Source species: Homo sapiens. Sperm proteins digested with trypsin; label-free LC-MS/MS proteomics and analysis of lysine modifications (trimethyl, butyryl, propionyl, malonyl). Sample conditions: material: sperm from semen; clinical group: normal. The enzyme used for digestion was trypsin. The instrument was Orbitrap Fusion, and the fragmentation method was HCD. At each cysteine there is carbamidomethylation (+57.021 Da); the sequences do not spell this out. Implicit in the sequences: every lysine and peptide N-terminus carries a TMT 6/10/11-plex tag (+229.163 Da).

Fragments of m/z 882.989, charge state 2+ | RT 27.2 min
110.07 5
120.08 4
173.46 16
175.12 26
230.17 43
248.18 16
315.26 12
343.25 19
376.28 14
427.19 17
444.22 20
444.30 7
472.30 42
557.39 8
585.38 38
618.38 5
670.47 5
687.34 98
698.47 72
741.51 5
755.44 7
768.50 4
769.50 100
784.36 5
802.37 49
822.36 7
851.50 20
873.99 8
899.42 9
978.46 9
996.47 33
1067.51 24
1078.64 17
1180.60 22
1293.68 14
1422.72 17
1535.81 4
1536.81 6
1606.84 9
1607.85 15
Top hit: IEILAPPN(+0.98)GSVPGDR
Match confidence: almost certain, 99%
Molecular formula: C75[13C]4H130N19[15N]O25; Explained intensity: 84%; Cleavages seen: 10 of 14; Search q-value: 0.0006; Protein match: Aminoacyl tRNA synthase complex-interacting multifunctional protein 1 (AIMP1, Q12904); Protein positions: 236-250; Observed mass: 1763.963 Da
Peak assignments: 769.50 (b5), 687.34 (y7), 698.47 (b4), 802.37 (y8), 230.17 (cleaved tag), 472.30 (b2), 585.38 (b3), 996.47 (y10), 175.12 (y1), 1067.51 (y11), 1180.60 (y12), 444.22 (y4), 343.25 (b1), 427.19 (y4-17), 1422.72 (y14), 1078.64 (b8), 1293.68 (y13), 315.26 (a1), 978.46 (y10-18), 899.42 (y9), 557.39 (a3), 873.99 (precursor-18^2+), 444.30 (a2), 741.51 (a5), 670.47 (a4), 784.36 (y8-18)